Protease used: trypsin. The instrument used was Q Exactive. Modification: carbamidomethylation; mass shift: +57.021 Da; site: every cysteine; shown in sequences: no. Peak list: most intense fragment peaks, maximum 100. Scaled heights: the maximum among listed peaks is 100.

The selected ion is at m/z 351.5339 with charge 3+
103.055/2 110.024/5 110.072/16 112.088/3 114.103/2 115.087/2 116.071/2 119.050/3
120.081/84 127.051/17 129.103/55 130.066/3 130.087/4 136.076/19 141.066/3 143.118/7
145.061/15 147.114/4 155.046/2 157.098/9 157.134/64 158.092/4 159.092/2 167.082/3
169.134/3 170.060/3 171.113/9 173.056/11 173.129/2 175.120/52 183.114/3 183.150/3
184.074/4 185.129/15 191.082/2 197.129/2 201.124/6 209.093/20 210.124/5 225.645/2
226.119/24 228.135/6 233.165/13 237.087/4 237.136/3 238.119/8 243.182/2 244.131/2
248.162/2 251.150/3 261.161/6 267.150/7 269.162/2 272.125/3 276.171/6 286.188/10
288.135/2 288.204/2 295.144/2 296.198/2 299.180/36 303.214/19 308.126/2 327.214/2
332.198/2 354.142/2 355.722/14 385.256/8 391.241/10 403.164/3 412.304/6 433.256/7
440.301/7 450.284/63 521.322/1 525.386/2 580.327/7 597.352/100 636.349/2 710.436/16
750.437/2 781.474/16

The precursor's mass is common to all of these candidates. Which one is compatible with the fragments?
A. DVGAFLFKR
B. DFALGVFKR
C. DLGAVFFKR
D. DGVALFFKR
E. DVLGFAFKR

D, sequence DGVALFFKR.

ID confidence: 0.99
Assignments: 175.120 -> y1, 303.214 -> y2, 450.284 -> y3, 225.645 -> y3(2+), 597.352 -> y4, 299.180 -> y4(2+), 710.436 -> y5, 355.722 -> y5(2+), 781.474 -> y6, 391.241 -> y6(2+), 261.161 -> y6(3+), 173.056 -> b2, 272.125 -> b3, 158.092 -> y1-17, 286.188 -> y2-17, 433.256 -> y3-17, 580.327 -> y4-17, 155.046 -> b2-18, 145.061 -> a2, 244.131 -> a3, 129.103 -> int GV-28, 143.118 -> int VA-28, 157.098 -> int GV, 157.134 -> int AL-28, 171.113 -> int VA, 185.129 -> int AL, 228.135 -> int GVA, 267.150 -> int FF-28, 276.171 -> int FK, 295.144 -> int FF, 332.198 -> int ALF, 112.088 -> immonium R-17, 120.081 -> immonium F